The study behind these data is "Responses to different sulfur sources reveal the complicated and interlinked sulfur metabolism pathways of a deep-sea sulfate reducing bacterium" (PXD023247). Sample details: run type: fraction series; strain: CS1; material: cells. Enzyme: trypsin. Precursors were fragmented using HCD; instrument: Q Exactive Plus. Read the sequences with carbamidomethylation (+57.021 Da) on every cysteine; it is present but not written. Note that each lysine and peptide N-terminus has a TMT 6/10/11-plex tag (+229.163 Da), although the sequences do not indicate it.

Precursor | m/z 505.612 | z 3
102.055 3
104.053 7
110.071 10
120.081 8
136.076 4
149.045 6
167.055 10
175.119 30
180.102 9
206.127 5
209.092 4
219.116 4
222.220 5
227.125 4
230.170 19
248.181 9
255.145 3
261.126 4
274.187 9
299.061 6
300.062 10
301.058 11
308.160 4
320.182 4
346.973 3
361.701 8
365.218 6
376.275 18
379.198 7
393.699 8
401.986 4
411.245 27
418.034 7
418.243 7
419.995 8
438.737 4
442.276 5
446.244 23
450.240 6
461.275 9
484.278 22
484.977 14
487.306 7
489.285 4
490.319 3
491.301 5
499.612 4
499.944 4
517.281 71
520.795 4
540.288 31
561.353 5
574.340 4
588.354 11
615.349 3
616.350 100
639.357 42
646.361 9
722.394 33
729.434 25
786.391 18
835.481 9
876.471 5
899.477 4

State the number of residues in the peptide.
11 residues in total.

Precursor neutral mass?
It is 1513.814 Da, since (m/z − 1.00728) × 3 gives that value.

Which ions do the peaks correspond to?
- 102.055: E immonium
- 104.053: M immonium
- 110.071: H immonium
- 175.119: y1+
- 206.127: y3++
- 230.170: whole tag
- 261.126: internal IM(+15.99)
- 274.187: y2+
- 320.182: y5++
- 361.701: y6-CH4SO++
- 393.699: y6++
- 411.245: y3+
- 418.243: y7-CH4SO++
- 446.244: b2+
- 450.240: y7++
- 484.278: prec-CH4SO+++
- 489.285: a3+
- 499.612: prec-H2O+++
- 499.944: prec-H2O+++ isotope
- 517.281: b3+
- 540.288: y4+
- 588.354: a4+
- 616.350: b4+
- 639.357: y5+
- 722.394: y6-CH4SO+
- 729.434: b5+
- 786.391: y6+
- 835.481: y7-CH4SO+
- 876.471: b6+
- 899.477: y7+

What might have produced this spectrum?
TDAVIM(+15.99)VEHVR
Chance of being right: 99%

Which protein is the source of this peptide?
Molybdopterin molybdenumtransferase (E8L03_13745, A0ABX6NH19), residues 109 to 119; number of other genes with the same peptide: 1.

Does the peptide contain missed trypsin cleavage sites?
Count: 0.

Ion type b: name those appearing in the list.
b2, b3, b4, b5 and b6.